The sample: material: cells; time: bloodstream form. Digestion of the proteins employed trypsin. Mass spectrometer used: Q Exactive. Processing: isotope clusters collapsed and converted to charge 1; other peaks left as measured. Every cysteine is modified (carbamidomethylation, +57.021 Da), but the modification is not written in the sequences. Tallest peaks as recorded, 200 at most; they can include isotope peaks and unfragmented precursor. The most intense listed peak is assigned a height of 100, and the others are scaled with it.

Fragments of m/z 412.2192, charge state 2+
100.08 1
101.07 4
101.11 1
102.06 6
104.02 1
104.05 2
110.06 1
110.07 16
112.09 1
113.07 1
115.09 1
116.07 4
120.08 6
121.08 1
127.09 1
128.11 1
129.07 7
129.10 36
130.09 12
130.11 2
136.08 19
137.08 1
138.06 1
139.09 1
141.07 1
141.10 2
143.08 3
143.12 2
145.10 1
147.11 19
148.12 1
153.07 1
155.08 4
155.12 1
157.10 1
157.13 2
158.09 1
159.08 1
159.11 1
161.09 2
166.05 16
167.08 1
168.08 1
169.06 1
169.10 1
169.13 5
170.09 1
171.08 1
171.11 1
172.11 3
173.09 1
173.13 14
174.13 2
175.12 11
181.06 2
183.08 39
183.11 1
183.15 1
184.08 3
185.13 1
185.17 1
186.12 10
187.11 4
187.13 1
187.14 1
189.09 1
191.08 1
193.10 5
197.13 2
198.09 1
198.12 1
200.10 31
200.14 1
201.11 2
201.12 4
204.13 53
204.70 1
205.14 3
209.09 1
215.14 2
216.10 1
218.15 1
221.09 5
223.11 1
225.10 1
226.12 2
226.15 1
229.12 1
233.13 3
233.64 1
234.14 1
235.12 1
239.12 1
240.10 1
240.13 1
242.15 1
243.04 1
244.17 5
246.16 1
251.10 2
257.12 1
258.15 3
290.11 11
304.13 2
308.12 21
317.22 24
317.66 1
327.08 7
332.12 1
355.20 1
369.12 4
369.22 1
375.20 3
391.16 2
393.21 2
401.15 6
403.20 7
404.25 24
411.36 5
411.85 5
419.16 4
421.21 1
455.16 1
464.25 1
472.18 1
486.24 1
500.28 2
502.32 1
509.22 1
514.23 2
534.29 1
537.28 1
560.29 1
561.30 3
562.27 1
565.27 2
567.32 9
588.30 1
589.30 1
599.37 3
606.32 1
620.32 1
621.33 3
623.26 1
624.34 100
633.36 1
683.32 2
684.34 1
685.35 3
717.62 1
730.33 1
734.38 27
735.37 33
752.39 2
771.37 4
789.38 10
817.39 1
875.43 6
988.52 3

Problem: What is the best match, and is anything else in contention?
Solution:
  AQGYSIGK (prob. 0.99)

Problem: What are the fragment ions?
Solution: 101.07 -> imm Q | 101.11 -> imm K | 129.10 -> y1-H2O | 130.09 -> y1-NH3 | 130.11 -> y1-H2O 13C | 136.08 -> imm Y | 137.08 -> imm Y 13C | 143.12 -> internal IG-CO | 147.11 -> y1 | 148.12 -> y1 13C | 171.11 -> internal IG | 172.11 -> a2 | 173.13 -> internal SI-CO | 174.13 -> internal SI-CO 13C | 183.08 -> b2-NH3 | 183.11 -> internal SI-H2O | 184.08 -> b2-NH3 13C | 186.12 -> y2-H2O | 187.11 -> y2-NH3 | 187.13 -> y2-H2O 13C | 193.10 -> internal GY-CO | 200.10 -> b2 | 201.11 -> b2 13C | 201.12 -> internal SI | 204.13 -> y2 | 205.14 -> y2 13C | 221.09 -> internal GY | 223.11 -> internal YS-CO | 239.12 -> b3-H2O | 240.10 -> b3-NH3 | 240.13 -> internal SIG-H2O | 251.10 -> internal YS | 257.12 -> b3 | 258.15 -> internal SIG | 290.11 -> internal GYS-H2O | 308.12 -> internal GYS | 317.22 -> y3 | 404.25 -> y4 | 421.21 -> internal GYSI | 567.32 -> y5 | 624.34 -> y6 | 734.38 -> y7-H2O | 735.37 -> y7-NH3 | 752.39 -> y7

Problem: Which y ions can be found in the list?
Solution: y1, y2, y3, y4, y5, y6 and y7.

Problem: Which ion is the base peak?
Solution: The peak at m/z 624.34 comes from y6, that is, the last 6 residues (GYSIGK), charge 1+.

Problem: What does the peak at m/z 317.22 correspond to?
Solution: The peak at m/z 317.22 is assigned to y3, which represents the last 3 residues (IGK), charge 1+.

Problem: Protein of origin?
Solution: Phosphoglycerate kinase A (P08891), residues 339 to 346 (not unique: other genes encoding it, 2).